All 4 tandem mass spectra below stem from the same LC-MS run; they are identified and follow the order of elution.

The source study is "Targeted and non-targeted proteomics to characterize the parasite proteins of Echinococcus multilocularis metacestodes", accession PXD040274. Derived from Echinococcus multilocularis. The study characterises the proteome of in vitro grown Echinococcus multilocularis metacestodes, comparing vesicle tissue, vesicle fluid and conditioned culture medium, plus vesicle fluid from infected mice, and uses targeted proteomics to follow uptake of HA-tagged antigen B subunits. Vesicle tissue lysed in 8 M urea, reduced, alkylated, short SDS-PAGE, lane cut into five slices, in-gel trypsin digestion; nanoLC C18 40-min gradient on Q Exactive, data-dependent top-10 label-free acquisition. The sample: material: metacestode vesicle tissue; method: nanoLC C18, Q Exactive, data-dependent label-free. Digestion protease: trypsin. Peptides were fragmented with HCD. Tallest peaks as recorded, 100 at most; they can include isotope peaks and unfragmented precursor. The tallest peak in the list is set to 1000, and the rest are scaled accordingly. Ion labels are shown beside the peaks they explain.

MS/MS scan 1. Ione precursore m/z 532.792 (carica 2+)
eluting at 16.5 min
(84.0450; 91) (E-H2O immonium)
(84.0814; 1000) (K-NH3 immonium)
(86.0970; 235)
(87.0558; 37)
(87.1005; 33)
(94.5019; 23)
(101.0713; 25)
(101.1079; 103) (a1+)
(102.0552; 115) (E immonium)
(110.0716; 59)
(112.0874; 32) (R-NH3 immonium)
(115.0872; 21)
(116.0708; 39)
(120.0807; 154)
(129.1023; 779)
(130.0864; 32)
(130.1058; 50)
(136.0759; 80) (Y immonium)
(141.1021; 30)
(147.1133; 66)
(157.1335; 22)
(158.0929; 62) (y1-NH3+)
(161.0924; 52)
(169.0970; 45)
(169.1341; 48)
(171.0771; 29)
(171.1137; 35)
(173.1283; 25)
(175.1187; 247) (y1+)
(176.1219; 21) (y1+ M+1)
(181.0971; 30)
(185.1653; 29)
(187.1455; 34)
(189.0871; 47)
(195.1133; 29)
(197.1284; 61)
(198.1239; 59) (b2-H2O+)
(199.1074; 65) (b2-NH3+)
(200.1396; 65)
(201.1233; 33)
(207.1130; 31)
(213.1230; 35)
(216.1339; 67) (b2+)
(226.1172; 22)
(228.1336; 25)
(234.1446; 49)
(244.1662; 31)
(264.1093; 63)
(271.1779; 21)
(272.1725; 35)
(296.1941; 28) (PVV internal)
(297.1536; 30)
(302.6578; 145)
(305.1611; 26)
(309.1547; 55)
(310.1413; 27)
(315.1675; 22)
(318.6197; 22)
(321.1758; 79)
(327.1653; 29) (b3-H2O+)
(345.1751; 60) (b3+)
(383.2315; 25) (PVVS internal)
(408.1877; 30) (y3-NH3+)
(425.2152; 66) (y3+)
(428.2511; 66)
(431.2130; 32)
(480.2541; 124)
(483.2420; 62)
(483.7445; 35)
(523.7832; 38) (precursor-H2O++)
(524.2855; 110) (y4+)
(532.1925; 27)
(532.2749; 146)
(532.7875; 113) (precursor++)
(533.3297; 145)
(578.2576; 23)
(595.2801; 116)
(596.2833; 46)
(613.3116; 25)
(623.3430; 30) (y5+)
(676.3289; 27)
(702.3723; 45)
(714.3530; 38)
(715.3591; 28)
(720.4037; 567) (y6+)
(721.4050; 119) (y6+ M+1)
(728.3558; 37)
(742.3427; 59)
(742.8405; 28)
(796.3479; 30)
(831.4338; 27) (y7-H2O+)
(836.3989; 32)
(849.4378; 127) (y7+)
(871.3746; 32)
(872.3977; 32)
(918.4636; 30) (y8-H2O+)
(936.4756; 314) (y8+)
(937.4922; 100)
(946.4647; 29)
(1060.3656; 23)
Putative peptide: KSEPVVSYR (confident)
Intensity explained: 46%; Protein: Elongation factor 2 (EmuJ_000865300, A0A068Y960); Neutral mass: 1063.569 Da; Order not shown by the fragments: S7-Y8

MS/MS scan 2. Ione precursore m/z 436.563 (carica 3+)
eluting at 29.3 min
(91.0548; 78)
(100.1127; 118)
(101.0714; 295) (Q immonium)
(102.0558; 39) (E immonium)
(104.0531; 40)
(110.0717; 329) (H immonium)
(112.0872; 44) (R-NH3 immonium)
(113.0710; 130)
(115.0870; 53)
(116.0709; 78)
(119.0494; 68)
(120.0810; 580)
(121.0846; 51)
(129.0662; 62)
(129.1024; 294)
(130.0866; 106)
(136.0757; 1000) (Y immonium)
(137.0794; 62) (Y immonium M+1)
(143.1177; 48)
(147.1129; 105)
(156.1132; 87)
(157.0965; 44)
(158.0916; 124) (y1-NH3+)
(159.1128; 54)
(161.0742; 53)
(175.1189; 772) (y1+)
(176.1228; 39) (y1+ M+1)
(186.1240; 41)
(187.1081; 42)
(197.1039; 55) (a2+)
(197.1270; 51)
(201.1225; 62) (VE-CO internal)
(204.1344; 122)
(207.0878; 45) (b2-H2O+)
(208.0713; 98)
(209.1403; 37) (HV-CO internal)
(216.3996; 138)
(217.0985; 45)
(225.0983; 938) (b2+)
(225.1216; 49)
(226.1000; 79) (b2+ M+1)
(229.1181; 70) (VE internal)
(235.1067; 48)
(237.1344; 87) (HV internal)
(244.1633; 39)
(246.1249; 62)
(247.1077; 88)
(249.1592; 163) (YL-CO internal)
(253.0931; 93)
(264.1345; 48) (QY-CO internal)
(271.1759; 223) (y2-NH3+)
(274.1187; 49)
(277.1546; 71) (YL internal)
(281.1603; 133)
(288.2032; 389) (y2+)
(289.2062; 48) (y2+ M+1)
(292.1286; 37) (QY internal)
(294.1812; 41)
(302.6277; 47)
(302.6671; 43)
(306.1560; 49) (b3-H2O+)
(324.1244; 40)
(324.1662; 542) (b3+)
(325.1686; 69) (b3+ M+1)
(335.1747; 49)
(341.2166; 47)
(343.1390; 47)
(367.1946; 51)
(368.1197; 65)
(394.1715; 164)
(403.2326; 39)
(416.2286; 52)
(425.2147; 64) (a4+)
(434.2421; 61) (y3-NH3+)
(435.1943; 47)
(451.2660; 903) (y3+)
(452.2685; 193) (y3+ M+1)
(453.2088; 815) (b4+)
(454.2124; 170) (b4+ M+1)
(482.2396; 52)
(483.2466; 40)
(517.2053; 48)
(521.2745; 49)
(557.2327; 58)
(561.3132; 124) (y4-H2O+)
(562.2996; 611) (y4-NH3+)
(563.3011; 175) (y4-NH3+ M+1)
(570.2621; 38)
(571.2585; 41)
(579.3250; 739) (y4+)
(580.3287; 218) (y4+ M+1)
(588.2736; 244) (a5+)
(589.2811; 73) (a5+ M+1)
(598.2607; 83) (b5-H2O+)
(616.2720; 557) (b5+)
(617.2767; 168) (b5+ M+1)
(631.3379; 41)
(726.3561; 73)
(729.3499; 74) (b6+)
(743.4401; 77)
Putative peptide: SHVEYLQYLR (confident)
Intensity explained: 71%; Protein: Epidermal growth factor receptor kinase (EmuJ_000099700, A0A087VYN4); Neutral mass: 1306.667 Da; Order not shown by the fragments: S1-H2

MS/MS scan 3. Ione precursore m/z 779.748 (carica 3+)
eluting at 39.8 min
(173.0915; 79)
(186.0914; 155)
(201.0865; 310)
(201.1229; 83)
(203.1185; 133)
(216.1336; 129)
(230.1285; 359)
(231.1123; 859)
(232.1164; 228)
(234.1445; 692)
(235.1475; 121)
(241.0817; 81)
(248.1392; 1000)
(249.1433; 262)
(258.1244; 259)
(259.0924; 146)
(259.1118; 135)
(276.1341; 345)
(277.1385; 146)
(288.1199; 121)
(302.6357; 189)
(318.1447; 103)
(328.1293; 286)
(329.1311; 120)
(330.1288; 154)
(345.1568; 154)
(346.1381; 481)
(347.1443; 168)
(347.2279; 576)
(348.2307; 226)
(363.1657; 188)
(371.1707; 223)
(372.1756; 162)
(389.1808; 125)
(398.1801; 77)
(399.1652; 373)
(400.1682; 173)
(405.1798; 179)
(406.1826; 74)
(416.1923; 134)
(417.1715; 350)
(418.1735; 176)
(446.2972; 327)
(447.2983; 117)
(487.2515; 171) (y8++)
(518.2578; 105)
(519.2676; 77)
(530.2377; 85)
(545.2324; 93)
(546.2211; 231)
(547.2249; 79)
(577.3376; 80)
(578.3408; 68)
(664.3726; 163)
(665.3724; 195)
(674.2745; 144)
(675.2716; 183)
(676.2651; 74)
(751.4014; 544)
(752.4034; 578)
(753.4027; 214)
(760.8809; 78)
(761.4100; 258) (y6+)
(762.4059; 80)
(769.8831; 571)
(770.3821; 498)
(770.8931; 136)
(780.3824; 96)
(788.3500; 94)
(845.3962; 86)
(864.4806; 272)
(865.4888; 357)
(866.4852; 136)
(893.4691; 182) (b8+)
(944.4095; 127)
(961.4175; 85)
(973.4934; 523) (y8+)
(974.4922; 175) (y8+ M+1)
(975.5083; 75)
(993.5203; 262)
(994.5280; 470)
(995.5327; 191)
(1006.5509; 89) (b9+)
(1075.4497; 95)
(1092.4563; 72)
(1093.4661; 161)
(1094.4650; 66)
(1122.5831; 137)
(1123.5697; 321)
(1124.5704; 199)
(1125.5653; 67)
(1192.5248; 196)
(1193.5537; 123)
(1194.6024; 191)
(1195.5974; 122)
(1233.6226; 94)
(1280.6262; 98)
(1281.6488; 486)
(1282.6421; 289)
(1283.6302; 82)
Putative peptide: ALSHELELLTSGIPDSLEREK (probable)
Intensity explained: 7%; Protein: UTP--glucose-1-phosphate uridylyltransferase (EmuJ_000843500, A0A068Y7S5); Neutral mass: 2336.222 Da; Order not shown by the fragments: A1-L8, T10-I13, P14-D15, S16-K21
Probably co-isolated: QFSAEEISSMVLSK, 2+, precursor 778.39. Ions: 234.14 y2+, 276.13 b2+, 347.23 y3+, 363.17 b3+, 446.30 y4+, 577.34 y5+, 751.40 y7+, 864.48 y8+, 993.52 y9+, 1280.63 y12+

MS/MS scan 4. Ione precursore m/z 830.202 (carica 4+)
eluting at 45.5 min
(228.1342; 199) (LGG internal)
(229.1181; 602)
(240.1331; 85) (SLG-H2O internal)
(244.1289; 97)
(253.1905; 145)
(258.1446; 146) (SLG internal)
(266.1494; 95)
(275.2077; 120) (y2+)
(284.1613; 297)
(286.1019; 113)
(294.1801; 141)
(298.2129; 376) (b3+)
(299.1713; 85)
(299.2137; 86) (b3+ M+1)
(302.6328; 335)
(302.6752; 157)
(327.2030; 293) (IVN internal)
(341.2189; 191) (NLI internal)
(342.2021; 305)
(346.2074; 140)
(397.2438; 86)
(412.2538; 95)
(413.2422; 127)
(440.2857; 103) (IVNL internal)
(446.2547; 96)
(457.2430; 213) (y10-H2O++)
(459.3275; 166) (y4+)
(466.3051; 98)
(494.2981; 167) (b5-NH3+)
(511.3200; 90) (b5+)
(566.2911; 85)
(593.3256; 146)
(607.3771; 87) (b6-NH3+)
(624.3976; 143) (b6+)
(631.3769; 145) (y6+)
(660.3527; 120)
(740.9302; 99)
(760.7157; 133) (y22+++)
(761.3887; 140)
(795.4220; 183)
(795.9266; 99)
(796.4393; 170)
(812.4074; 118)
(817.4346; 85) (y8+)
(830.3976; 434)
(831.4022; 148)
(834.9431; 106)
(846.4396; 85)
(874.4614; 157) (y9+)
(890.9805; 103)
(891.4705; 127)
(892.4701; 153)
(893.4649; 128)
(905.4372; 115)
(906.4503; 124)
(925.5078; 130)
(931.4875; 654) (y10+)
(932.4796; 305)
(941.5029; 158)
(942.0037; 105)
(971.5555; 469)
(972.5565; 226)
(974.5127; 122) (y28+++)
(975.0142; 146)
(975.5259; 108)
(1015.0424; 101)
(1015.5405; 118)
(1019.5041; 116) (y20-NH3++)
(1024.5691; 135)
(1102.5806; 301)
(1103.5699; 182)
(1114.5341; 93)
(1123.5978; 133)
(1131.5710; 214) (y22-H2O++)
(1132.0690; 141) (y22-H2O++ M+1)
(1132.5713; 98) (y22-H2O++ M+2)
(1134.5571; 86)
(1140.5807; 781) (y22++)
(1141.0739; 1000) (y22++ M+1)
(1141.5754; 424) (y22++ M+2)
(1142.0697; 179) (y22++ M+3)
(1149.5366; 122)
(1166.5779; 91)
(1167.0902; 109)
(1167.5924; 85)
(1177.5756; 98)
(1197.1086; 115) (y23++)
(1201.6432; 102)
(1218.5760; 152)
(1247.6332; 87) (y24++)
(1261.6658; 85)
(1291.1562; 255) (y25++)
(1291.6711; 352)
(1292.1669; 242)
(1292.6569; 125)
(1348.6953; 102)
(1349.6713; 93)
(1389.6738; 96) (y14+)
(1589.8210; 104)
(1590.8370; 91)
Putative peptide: LAIVNLISTLPQLRPSPDEESLGGGEGDALKK (probable)
Intensity explained: 41%; Protein: Serine:threonine protein phosphatase 6 (EmuJ_000165050, A0A087W039); Neutral mass: 3316.779 Da; Order not shown by the fragments: L1-I3, P11-D18, E19-L22, G25-E26, G27-D28, A29-L30